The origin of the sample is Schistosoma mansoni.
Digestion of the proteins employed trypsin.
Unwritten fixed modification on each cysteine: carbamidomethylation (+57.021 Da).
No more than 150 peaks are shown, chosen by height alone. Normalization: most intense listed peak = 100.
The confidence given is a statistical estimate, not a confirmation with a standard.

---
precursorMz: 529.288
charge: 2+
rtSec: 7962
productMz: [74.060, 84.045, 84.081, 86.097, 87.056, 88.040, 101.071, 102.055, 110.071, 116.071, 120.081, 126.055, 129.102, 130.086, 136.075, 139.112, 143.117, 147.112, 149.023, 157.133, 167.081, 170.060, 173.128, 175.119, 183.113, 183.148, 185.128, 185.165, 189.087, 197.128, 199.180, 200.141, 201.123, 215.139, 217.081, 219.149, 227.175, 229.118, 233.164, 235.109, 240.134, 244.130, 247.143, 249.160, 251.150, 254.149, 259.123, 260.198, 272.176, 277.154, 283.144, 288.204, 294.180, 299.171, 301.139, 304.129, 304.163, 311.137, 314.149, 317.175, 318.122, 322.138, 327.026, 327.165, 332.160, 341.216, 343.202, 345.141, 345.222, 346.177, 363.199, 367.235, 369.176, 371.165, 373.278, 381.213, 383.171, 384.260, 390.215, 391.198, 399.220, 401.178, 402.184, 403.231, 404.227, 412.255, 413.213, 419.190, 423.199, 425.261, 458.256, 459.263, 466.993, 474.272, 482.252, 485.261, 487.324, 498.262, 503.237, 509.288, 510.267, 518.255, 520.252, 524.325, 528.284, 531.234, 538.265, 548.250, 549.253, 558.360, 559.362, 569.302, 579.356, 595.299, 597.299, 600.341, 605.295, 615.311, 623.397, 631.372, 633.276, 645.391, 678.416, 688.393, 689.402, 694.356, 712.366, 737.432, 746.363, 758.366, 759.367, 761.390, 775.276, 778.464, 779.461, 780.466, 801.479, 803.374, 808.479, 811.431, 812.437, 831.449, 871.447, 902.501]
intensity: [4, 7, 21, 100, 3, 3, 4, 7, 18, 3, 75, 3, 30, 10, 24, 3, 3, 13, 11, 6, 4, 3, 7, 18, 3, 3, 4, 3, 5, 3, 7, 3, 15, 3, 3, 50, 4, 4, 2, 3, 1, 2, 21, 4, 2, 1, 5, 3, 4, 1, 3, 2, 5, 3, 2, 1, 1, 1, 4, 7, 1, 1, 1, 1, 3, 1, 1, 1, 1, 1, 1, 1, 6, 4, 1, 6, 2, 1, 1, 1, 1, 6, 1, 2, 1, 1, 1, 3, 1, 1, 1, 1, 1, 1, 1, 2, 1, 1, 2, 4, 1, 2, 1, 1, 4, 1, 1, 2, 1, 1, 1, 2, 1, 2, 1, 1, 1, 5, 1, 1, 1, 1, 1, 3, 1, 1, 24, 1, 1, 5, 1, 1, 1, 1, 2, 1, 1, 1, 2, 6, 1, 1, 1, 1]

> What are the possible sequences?
FVVPSFSFK
Conf.: firm, 99%

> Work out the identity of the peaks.
147.112 y1+ +K, 294.180 y2+ +F, 381.213 y3+ +S, 615.311 y5+ +SF, 712.366 y6+ +P, 811.431 y7+ +V, 247.143 b2+ +FV, 129.102 y1-H2O+, 130.086 y1-NH3+, 277.154 y2-NH3+, 363.199 y3-H2O+, 510.267 y4-H2O+, 597.299 y5-H2O+, 694.356 y6-H2O+, 219.149 a2+, 304.129 internal SFS-H2O, 314.149 internal PSF-H2O, 322.138 internal SFS, 332.160 internal PSF, 419.190 internal PSFS, 84.081 imm. K-NH3, 120.081 imm. F, 812.437 y7+ M+1

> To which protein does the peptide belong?
Myotubularin-related protein 14 (A0A3Q0KHX5), residues 99 to 107 (other genes whose proteins hold it: 1).

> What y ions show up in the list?
y1, y2, y3, y5, y6 and y7.

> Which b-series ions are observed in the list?
b2.